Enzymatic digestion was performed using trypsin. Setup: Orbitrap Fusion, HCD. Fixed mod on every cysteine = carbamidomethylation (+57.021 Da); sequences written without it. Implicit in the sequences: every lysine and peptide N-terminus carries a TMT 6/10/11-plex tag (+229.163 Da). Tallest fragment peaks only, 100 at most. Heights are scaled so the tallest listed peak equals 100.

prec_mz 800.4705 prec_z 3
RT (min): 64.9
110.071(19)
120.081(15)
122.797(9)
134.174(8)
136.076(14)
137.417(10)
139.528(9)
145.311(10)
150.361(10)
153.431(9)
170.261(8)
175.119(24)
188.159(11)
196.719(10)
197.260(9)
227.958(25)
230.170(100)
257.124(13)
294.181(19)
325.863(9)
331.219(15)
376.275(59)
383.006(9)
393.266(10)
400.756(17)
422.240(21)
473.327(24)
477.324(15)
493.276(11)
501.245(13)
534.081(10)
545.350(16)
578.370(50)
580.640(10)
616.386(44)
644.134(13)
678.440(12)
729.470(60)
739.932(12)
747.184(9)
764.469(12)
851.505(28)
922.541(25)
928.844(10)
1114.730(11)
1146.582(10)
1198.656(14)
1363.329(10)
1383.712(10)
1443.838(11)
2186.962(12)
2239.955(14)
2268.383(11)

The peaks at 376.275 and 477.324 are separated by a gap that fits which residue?
The gap comes to 101.049. The residue that fits is threonine (T), residue mass 101.048.

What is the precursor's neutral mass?
The calculation (m/z − 1.00728) × 3 returns 2398.390 Da.

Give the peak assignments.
{"376.275": "y1", "477.324": "y2", "578.370": "y3", "764.469": "y5", "851.505": "y6", "922.541": "y7", "331.219": "b1", "545.350": "b3", "616.386": "b4", "729.470": "b5", "257.124": "int ANA", "294.181": "int PPV", "422.240": "int PPVQ", "493.276": "int PPVQA", "230.170": "intact tag"}

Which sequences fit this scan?
TLTAIAPPVQANAASSVTTK (prob. 0.99)

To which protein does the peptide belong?
Uncharacterized protein, isoform C (CG7701, A8DY97), residues 543 to 562 (not unique: other genes encoding it, 2).